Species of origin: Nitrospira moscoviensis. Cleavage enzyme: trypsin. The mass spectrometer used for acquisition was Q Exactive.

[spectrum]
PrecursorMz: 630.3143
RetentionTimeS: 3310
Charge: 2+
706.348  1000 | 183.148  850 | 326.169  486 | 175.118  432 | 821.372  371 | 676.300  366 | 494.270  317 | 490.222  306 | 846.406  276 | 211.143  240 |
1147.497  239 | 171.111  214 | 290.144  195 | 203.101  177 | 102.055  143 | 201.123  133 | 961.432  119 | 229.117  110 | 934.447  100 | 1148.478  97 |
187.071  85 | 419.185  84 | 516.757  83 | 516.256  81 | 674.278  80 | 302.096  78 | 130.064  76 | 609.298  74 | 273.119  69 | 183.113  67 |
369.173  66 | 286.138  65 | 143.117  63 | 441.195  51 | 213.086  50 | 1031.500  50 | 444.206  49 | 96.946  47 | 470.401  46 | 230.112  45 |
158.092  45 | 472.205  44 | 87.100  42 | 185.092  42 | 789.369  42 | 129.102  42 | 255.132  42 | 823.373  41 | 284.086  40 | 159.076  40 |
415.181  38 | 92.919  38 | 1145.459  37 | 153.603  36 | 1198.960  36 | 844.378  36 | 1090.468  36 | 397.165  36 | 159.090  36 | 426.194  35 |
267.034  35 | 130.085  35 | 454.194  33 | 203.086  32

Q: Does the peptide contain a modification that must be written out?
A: Negative.

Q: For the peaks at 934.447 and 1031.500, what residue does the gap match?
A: Observed difference: 97.053. Matching residue: proline (P). Residue mass: 97.053.

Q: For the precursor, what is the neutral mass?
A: The value is 1258.614 Da, the product of (m/z − 1.00728) and 2.

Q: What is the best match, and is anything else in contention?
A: LDPIDPDGVYR, probability 99%

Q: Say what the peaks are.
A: 706.348 (y6), 326.169 (b3), 175.118 (y1), 821.372 (y7), 494.270 (y4), 201.123 (a2), 229.117 (b2), 934.447 (y8), 516.757 (y9++ isotope), 516.256 (y9++), 609.298 (y5), 369.173 (internal-PDGV), 441.195 (internal-DPID), 1031.500 (y9), 158.092 (y1-NH3), 823.373 (b8)
Probable second peptide in the scan: IGEDGLWAEDR (2+), giving 171.111 (b2), 290.144 (y2), 415.181 (b4), 419.185 (y3), 490.222 (y4), 676.300 (y5), 846.406 (y7), 961.432 (y8), 1090.468 (y9), 1147.497 (y10)